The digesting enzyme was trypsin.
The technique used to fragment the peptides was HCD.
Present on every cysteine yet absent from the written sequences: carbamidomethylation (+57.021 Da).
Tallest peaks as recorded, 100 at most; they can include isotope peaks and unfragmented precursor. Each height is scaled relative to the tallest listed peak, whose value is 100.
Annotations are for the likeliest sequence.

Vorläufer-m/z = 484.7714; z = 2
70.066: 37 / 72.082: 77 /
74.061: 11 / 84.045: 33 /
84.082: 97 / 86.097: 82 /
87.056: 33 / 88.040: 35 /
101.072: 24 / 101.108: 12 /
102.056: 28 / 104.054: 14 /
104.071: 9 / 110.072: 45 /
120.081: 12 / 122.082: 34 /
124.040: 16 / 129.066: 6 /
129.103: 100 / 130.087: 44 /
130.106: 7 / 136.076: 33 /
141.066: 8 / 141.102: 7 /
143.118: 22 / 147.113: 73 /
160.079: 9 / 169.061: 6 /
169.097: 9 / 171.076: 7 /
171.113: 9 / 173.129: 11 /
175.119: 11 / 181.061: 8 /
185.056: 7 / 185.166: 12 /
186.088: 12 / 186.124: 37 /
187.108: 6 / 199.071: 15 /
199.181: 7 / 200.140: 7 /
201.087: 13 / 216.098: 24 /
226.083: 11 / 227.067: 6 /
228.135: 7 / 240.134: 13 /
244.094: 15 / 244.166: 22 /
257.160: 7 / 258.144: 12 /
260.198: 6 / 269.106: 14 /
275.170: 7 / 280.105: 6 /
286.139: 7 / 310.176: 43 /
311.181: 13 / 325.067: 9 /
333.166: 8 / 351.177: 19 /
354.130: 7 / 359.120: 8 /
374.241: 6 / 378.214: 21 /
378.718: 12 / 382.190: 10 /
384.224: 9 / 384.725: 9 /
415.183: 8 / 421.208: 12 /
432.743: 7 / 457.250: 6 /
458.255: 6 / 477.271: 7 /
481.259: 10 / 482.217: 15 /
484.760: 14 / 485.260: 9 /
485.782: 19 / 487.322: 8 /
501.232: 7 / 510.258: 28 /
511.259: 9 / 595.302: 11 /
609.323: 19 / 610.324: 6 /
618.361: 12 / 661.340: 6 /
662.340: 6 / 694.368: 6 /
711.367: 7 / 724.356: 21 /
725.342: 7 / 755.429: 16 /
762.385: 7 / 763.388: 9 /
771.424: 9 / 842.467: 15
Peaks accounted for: immonium V (72.082); immonium Q-NH3 (84.045); immonium K-NH3 (84.082); immonium L/I (86.097); a1+ (87.056); immonium Q (101.072); immonium K (101.108); immonium M (104.054); immonium H (110.072); y1-H2O+ (129.103); y1-NH3+ (130.087); y1-H2O+ isotope (130.106); y1+ (147.113); a2+ (186.124); y4++ (244.166); y2-H2O+ (257.160); y2-NH3+ (258.144); y2+ (275.170); b3-H2O+ (333.166); b3+ (351.177); y3+ (374.241); y6++ (378.214); y6++ isotope (378.718); int. HMI (382.190); int. VHMI (481.259); b4+ (482.217); y4+ (487.322); b5+ (595.302); y5+ (618.361); b6+ (694.368); y6+ (755.429)
ID: NVHMIVQK (confident)
PTMs: none
Formula: C42H73N13O11S
Theoretical neutral mass: 967.5273 Da
Precursor mass error: +1.0 ppm
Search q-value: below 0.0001
Precursor neutral mass: 967.528 Da